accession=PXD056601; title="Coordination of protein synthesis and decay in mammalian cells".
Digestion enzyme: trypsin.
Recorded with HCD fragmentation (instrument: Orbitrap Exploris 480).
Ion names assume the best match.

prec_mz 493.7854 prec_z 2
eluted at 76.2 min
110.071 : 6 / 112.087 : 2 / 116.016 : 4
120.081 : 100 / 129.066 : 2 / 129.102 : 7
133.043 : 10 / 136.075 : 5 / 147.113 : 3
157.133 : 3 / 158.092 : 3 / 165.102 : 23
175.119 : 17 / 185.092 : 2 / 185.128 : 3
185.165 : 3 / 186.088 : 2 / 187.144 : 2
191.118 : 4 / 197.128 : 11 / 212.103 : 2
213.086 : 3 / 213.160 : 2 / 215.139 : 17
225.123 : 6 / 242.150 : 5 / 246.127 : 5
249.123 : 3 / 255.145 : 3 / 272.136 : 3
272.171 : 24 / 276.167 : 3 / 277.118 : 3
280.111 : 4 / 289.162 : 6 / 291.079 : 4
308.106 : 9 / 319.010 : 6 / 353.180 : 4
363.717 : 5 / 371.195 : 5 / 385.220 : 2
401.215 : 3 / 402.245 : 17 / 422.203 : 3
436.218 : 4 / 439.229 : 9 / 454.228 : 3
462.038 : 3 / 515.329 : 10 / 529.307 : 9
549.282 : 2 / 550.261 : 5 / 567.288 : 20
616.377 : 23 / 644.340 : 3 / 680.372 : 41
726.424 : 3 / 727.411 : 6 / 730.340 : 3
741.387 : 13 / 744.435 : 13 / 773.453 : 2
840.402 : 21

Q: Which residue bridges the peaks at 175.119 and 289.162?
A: Observed 114.043, residue mass 114.043, matched to asparagine (N).

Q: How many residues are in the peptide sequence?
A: A total of 8 residues.

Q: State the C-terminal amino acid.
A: Arginine, written R.

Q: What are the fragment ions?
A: 175.119 y1 +R, 289.162 y2 +N, 402.245 y3 +L, 515.329 y4 +I, 616.377 y5 +T, 744.435 y6 +Q, 371.195 b3 +ELQ, 158.092 y1-NH3, 272.136 y2-NH3, 385.220 y3-NH3, 726.424 y6-H2O, 727.411 y6-NH3, 363.717 y6-H2O++, 225.123 b2-H2O, 353.180 b3-H2O, 454.228 b4-H2O, 215.139 a2, 112.087 R-NH3 immonium

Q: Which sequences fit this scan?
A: ELQTILNR (prob. 99%)
Likely co-fragmented peptide: FC(cam)LQYTR, charge 2, m/z 494.24; its peaks: 276.167 y2, 308.106 b2, 439.229 y3, 567.288 y4, 680.372 y5, 840.402 y6